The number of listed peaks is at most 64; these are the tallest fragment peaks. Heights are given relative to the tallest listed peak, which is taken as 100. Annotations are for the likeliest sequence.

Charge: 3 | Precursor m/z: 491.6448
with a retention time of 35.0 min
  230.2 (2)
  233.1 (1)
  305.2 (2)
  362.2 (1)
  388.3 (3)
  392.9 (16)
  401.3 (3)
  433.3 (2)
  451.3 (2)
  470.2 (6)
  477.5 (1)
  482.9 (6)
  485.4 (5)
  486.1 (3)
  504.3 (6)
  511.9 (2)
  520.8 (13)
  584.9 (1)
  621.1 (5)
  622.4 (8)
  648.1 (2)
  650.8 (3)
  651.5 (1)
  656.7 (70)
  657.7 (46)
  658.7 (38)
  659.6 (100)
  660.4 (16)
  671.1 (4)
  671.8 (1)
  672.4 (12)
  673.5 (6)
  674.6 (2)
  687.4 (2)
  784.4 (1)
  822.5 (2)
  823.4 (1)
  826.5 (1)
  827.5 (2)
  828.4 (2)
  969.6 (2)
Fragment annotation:
- y4++, 401.3
- y6 +PA, 969.6
- y6++, 485.4
- y7++ +A, 520.8
- b3 +(+304.21)-GAA, 504.3
- b5 +PA, 672.4
- y3-NH3, 687.4
- y4-NH3++, 392.9
- b5 13C, 673.5
Proposed peptide: (+304.21)-GAAPAPPRK(+304.21)
ID confidence: probable, 90%
Modifications: a TMTpro tag on the N-terminus and a TMTpro tag on K9; Molecular formula: C54[13C]14H115N15[15N]4O16; Precursor mass error: +0.4 ppm; Explained intensity: 16%; From protein: Treacle protein (TCOF1, Q13428); Protein positions: 450-458; Protein's organism: Homo sapiens; Measured neutral mass: 1471.913 Da

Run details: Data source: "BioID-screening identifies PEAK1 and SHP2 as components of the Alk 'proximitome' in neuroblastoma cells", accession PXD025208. Source organism: Homo sapiens. Experimental condition: strain: neuroblastoma cell line expressing inducible ALK-BirA*; material: cells; extract: streptavidin pull-down of biotinylated proteins. Peptides were produced with trypsin as the protease. The spectra come from Orbitrap Fusion Lumos, and fragmentation was by CID. Fragment m/z values are accurate only to about 0.5.